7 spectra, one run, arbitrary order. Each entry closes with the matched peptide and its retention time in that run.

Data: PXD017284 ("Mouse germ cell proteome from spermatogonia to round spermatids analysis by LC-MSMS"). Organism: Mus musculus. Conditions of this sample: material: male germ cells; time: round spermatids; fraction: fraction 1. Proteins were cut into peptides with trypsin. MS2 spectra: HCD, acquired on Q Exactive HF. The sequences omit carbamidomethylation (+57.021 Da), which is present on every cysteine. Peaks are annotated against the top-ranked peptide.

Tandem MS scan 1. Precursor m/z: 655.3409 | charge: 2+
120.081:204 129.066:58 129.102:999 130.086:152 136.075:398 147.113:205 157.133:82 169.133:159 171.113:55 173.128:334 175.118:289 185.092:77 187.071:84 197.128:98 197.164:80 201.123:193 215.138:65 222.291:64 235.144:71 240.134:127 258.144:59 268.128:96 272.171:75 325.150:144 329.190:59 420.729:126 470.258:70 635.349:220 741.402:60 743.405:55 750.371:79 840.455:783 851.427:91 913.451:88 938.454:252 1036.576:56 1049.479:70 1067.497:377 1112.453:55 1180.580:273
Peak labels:
175.118: y1
272.171: y2
743.405: y6
840.455: y7
420.729: y7^2
1036.576: y9
187.071: b2
Putative peptide: ADSPVPTEQLPR
Match confidence: very high
Not ruled out: nothing close
RT: 39.7 min

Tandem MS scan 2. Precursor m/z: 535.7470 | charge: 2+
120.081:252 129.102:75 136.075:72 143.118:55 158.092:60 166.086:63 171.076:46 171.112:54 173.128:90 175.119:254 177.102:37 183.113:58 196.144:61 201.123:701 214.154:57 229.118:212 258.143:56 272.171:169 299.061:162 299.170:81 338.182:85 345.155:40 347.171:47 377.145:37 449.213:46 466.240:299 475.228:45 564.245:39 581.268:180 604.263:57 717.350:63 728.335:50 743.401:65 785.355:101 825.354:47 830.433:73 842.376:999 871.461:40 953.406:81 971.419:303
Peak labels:
175.119: y1
338.182: y2
466.240: y3
581.268: y4
728.335: y5
785.355: y6
842.376: y7
971.419: y8
229.118: b2
158.092: y1-NH3
449.213: y3-NH3
564.245: y4-NH3
825.354: y7-NH3
953.406: y8-H2O
201.123: a2
258.143: a3
377.145: internal GGFD
120.081: immonium F
136.075: immonium Y
Putative peptide: VEGGFDQYR
Match confidence: very high
Not ruled out: nothing close
RT: 31.5 min

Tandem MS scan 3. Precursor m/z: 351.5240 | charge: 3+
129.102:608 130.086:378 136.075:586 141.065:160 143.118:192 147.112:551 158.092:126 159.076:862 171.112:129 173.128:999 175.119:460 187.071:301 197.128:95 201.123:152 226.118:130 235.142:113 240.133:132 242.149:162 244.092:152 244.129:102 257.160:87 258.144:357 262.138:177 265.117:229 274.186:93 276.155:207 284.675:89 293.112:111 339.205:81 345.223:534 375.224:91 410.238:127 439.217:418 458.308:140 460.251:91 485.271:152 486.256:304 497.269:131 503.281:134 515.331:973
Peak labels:
147.112: y1
276.155: y2
439.217: y3
244.129: b2
258.144: b5^2
129.102: y1-H2O
130.086: y1-NH3
226.118: b2-H2O
339.205: b3-H2O
497.269: b5-H2O
136.075: immonium Y
Putative peptide: DKLGTVYEK
Match confidence: very high
Not ruled out: nothing close
RT: 20.8 min

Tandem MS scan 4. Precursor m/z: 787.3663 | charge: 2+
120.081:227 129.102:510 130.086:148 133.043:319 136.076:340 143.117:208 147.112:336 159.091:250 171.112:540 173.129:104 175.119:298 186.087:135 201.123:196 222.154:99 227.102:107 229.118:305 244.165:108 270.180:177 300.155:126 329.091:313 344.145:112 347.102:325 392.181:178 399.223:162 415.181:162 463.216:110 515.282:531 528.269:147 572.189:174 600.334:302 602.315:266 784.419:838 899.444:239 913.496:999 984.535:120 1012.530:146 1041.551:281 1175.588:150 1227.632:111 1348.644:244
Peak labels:
147.112: y1
515.282: y5
602.315: y6
913.496: y9
984.535: y10
1041.551: y11
1227.632: y12
347.102: b3
129.102: y1-H2O
130.086: y1-NH3
201.123: y2-NH3
329.091: b3-H2O
572.189: b5-H2O
133.043: immonium C(cam)
159.091: immonium W
Putative peptide: EGCWGAPTLSPEAAK
Match confidence: very high
Not ruled out: nothing close
Further peaks fit a co-eluting peptide: VAVEYLDPSPEVQK (2+, m/z 787.41): b2 171.112, b3 270.180, b4 399.223, y5 600.334, y7 784.419, y8 899.444, y9 1012.530, y10 1175.588
RT: 50.5 min

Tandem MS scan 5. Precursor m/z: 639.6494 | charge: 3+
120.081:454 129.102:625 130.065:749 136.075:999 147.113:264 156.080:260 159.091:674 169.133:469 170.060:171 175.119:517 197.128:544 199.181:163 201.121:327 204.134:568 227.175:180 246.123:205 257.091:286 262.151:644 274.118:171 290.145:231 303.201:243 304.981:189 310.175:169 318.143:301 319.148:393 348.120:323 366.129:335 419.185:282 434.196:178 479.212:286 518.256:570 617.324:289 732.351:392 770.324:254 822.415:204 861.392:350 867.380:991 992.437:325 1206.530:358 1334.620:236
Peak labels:
175.119: y1
290.145: y2
419.185: y3
518.256: y4
617.324: y5
732.351: y6
861.392: y7
992.437: y8
1206.530: y10
1334.620: y11
822.415: y14^2
274.118: b2
246.123: a2
159.091: immonium W
Putative peptide: WSPVIKDVMEDVVEDR
Match confidence: very high
Not ruled out: nothing close
RT: 79.5 min

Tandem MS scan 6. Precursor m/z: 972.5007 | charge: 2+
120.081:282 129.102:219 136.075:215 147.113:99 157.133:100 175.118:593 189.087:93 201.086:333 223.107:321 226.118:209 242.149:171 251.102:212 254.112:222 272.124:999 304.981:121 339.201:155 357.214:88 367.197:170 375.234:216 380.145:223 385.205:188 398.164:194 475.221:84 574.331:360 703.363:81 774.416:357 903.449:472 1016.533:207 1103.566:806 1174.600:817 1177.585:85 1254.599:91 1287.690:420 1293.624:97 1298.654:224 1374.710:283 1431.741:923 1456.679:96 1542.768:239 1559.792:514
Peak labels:
175.118: y1
375.234: y3
574.331: y5
703.363: y6
774.416: y7
903.449: y8
1016.533: y9
1103.566: y10
1174.600: y11
1287.690: y12
1374.710: y13
1431.741: y14
1559.792: y15
201.086: b2
272.124: b3
385.205: b4
1542.768: y15-NH3
254.112: b3-H2O
367.197: b4-H2O
357.214: a4
242.149: internal IQ
Putative peptide: EAAIQGSLASLEAEQASIR
Match confidence: very high
Not ruled out: nothing close
RT: 70.1 min

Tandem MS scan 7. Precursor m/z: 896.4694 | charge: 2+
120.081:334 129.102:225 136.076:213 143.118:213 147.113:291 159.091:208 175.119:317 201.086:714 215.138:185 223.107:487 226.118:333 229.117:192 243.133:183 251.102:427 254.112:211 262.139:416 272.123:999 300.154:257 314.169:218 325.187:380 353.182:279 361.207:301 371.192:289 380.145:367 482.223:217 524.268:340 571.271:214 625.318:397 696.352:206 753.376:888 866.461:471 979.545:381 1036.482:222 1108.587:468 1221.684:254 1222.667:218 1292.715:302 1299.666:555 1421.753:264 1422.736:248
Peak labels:
147.113: y1
262.139: y2
361.207: y3
524.268: y4
625.318: y5
696.352: y6
753.376: y7
866.461: y8
979.545: y9
1108.587: y10
1292.715: y12
1421.753: y13
201.086: b2
272.123: b3
371.192: b4
571.271: b6
129.102: y1-H2O
254.112: b3-H2O
353.182: b4-H2O
482.223: b5-H2O
215.138: internal LE-CO
229.117: internal VE
243.133: internal LE
300.154: internal AVE
314.169: internal EAL
136.076: immonium Y
Putative peptide: EAAVEALELLGATYVDK
Match confidence: very high
Not ruled out: nothing close
RT: 82.9 min